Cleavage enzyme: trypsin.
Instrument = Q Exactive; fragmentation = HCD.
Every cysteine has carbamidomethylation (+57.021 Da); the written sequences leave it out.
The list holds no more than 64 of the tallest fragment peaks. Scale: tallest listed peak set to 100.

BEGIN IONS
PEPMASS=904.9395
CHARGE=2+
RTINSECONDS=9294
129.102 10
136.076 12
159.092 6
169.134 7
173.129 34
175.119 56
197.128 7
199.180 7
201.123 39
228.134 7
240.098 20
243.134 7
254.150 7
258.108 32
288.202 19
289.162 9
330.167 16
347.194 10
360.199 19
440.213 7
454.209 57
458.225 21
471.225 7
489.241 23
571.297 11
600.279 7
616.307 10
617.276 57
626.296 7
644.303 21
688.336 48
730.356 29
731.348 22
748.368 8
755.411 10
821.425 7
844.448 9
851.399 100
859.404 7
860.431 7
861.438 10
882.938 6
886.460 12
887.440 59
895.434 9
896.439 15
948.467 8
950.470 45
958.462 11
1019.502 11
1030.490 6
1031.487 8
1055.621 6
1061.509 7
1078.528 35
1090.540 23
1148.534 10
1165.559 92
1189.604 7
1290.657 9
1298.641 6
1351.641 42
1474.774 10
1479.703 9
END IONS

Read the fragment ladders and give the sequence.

Precursor: m/z 904.9395; charge: 2+; neutral mass: 1807.864 Da.

Starting from water plus a proton (19.018), the y series reads from the C-terminus:
y1 175.119: +156.101 = R
y2 289.162: +114.043 = N
y3 360.199: +71.037 = A
y4 489.241: +129.042 = E
y6 688.336: +199.095 = a gap consistent with A + Q
y7 851.399: +163.063 = Y
y8 950.470: +99.071 = V
y9 1078.528: +128.058 = Q
y10 1165.559: +87.031 = S
y11 1351.641: +186.082 = W
y12 1479.703: +128.062 = Q
From the last y ion to the intact peptide (MH+): 329.17 = unidentified residues

In the b series, reading runs from the N-terminus and begins at a proton (1.007):
b2 201.123: +200.116 = a gap consistent with L/I + S, or T + V
b3 330.167: +129.044 = E
b4 458.225: +128.058 = Q
b5 644.303: +186.078 = W
b ion 958.462: +314.159 = a gap consistent with K + W

Putting the steps together: [200.116]EQWSQVY[199.095]EANR. This is not a full sequence.

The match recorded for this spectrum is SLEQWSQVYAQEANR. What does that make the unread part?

200.116 = SL (calculated 200.116)
199.095 = AQ (calculated 199.096)
Its calculated mass is 1807.849 Da, and the precursor gives 1807.864.

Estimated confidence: probable, 90%
Explained peaks:
m/z 136.076: Y immonium
m/z 159.092: W immonium
m/z 173.129: a2+
m/z 175.119: y1+
m/z 201.123: b2+
m/z 228.134: internal QV
m/z 240.098: internal EQ-H2O
m/z 243.134: internal LE
m/z 258.108: internal EQ
m/z 289.162: y2+
m/z 330.167: b3+
m/z 360.199: y3+
m/z 440.213: b4-H2O+
m/z 458.225: b4+
m/z 489.241: y4+
m/z 600.279: y5-NH3+
m/z 616.307: a5+
m/z 626.296: b5-H2O+
m/z 644.303: b5+
m/z 688.336: y6+
m/z 851.399: y7+
m/z 950.470: y8+
m/z 958.462: b8+
m/z 1061.509: y9-NH3+
m/z 1078.528: y9+
m/z 1148.534: y10-NH3+
m/z 1165.559: y10+
m/z 1351.641: y11+
m/z 1479.703: y12+